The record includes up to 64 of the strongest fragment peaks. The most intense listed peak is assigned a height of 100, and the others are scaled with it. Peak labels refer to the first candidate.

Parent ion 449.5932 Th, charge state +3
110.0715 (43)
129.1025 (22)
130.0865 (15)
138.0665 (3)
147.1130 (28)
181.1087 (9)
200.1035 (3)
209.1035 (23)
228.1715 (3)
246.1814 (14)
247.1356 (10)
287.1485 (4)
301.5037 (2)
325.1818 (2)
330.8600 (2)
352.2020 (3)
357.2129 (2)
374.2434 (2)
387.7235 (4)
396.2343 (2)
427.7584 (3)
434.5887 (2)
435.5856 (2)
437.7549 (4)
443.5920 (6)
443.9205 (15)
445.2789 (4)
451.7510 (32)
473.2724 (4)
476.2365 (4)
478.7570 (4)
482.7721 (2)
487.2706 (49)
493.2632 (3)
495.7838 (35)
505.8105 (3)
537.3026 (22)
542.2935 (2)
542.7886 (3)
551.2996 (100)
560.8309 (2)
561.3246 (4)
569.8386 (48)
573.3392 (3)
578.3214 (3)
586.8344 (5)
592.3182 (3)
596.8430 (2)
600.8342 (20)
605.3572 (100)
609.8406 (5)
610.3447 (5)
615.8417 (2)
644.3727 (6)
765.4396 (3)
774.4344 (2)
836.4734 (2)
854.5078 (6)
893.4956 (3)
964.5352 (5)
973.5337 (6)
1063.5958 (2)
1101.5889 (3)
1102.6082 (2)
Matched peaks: {"y1": 147.1130, "y2": 246.1814, "y3": 374.2434, "y4": 445.2789, "y5": 573.3392, "y6": 644.3727, "y8": 854.5078, "y8 2+": 427.7584, "y9 2+": 505.8105, "y10 2+": 569.8386, "y11 2+": 605.3572, "b2": 209.1035, "b4": 493.2632, "b4 2+": 247.1356, "b6 2+": 352.2020, "b7": 774.4344, "b7 2+": 387.7235, "b8 2+": 451.7510, "b9": 973.5337, "b9 2+": 487.2706, "b10": 1101.5889, "b10 2+": 551.2996, "b11 2+": 600.8342, "y1-H2O": 129.1025, "y1-NH3": 130.0865, "y2-H2O": 228.1715, "y3-NH3": 357.2129, "y10-NH3 2+": 561.3246, "y11-NH3 2+": 596.8430, "b4-NH3": 476.2365, "b5-NH3 2+": 287.1485, "b9-NH3 2+": 478.7570, "b10-H2O 2+": 542.2935, "b10-NH3 2+": 542.7886, "b11-NH3 2+": 592.3182, "a2": 181.1087, "prec-H2O 3+": 443.5920, "prec-NH3 3+": 443.9205, "int. AQ": 200.1035, "H immonium": 110.0715}
What it could be:
1. HAQRPLAQAQVK (confidence 99%)
Molecular formula: C58H99N21O16
Calculated monoisotopic mass: 1345.7579 Da
Explained intensity: 84%

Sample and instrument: Conditions of this sample: run type: standard. Fragmentation was done with HCD. The sample consists of synthetic peptides.